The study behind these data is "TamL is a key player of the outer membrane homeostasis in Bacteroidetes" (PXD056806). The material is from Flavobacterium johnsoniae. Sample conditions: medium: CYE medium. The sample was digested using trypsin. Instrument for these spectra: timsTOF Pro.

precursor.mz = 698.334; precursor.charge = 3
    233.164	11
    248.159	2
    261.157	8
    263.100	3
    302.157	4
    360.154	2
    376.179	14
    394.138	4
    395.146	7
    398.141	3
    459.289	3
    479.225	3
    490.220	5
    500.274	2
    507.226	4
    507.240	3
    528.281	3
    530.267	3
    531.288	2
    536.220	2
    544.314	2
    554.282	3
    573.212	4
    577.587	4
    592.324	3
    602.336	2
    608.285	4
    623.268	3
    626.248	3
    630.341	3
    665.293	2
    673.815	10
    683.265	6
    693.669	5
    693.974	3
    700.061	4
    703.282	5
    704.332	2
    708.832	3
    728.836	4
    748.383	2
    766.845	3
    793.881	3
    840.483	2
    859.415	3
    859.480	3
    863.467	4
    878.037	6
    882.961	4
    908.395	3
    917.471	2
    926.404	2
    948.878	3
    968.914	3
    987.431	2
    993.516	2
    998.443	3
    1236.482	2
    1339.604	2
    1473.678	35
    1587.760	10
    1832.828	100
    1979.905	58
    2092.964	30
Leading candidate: IFDMLGASFDWYQRDTK (confident, 99%)
Modifications: none
Theoretical neutral mass: 2091.9724 Da
Backbone bonds with an ion: 8 of 16
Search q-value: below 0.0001
Measured neutral mass: 2091.980 Da
Stretches of unproven order: S8-D15, T16-K17
Fragment assignments: 248.159 = y2, 708.832 = y11²⁺, 1473.678 = y12, 793.881 = y13²⁺, 859.415 = y14²⁺, 1832.828 = y15, 1979.905 = y16, 261.157 = b2, 507.226 = b4, 748.383 = b7, 728.836 = y12-NH3²⁺, 908.395 = y15-NH3²⁺, 233.164 = a2